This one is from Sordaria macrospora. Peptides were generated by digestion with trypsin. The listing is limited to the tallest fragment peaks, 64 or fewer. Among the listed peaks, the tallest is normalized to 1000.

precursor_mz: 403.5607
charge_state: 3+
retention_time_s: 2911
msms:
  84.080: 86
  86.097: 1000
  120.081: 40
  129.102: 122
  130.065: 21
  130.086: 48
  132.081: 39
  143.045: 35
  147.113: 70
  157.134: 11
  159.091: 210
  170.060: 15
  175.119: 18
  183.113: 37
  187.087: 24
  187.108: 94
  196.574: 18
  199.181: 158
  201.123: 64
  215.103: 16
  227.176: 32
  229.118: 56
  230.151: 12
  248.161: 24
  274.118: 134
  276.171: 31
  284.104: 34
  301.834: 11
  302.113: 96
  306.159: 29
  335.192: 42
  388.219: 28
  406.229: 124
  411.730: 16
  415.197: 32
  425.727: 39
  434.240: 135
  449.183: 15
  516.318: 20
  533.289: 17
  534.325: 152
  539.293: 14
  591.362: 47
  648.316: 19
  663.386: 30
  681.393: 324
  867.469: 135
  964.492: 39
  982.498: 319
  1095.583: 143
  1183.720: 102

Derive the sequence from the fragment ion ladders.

Precursor neutral mass is 1207.660 Da (m/z 403.5607, charge state 3+).

y series (read from the C-terminus; start 19.018, water plus a proton):
y1 147.113: +128.095 = K
y2 248.161: +101.048 = T
y3 335.192: +87.031 = S
y4 406.229: +71.037 = A
y5 534.325: +128.096 = K
y6 681.393: +147.068 = F
y7 867.469: +186.076 = W
y8 982.498: +115.029 = D
y9 1095.583: +113.085 = L/I
What remains between the final y ion and the whole peptide (MH+)? 113.08 = L/I

Assigned peptide ILDWFKASTK, theoretical mass 1207.660 Da. Note that the steps do not separate L from I.

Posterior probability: 99%
Explained peaks: y(1) +K at 147.113; y(2) +T at 248.161; y(3) +S at 335.192; y(4) +A at 406.229; y(5) +K at 534.325; y(6) +F at 681.393; y(7) +W at 867.469; y(7) 2+ at 434.240; y(8) +D at 982.498; y(9) +L at 1095.583; b(2) +IL at 227.176; y(1)-H2O at 129.102; y(1)-NH3 at 130.086; y(2)-H2O at 230.151; y(4)-H2O at 388.219; y(5)-H2O at 516.318; y(6)-H2O at 663.386; y(7)-NH3 2+ at 425.727; y(8)-H2O at 964.492; y(9)-H2O 2+ at 539.293; a(2) at 199.181; internal-LD-CO at 201.123; internal-LD at 229.118; internal-DW-CO at 274.118; internal-FK at 276.171; internal-DW at 302.113; internal-LDW at 415.197; internal-DWF at 449.183; internal-WFKA at 533.289; imm. K-NH3 at 84.080; imm. L/I at 86.097; imm. F at 120.081